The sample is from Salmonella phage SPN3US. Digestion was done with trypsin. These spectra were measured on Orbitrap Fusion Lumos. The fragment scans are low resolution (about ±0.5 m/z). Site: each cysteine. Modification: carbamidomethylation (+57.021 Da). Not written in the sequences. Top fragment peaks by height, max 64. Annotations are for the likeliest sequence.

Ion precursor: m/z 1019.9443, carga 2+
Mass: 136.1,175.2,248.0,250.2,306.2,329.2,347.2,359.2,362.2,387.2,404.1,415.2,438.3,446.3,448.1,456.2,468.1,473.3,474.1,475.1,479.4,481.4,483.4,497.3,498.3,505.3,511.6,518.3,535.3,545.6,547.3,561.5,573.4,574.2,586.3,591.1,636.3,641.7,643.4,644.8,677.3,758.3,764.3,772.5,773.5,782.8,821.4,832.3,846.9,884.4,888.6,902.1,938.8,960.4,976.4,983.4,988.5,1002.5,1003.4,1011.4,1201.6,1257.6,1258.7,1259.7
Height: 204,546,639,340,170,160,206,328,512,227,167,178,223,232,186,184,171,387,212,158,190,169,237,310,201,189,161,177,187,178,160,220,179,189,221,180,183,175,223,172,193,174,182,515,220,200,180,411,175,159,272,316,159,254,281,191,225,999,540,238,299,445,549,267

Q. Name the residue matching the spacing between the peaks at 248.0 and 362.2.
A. Observed difference: 114.2. Matching residue: asparagine (N). Residue mass: 114.0.

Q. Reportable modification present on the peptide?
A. The answer is no.

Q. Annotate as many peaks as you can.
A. 175.2 -> y1, 359.2 -> y3, 473.3 -> y4, 586.3 -> y5, 643.4 -> y6, 772.5 -> y7, 1002.5 -> y9, 1257.6 -> y12, 976.4 -> y18 2+, 248.0 -> b2, 362.2 -> b3, 636.3 -> b6-NH3, 764.3 -> b7-H2O, 136.1 -> immonium Y, 773.5 -> y7 iso1, 1003.4 -> y9 iso1

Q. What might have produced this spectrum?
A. SCNYGAEGPTDDEGINAIR
Posterior probability: 99%

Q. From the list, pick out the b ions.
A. b2 and b3.

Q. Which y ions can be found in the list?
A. y1, y3, y4, y5, y6, y7, y9, y12 and y18.

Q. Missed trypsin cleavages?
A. Missed cleavages: none.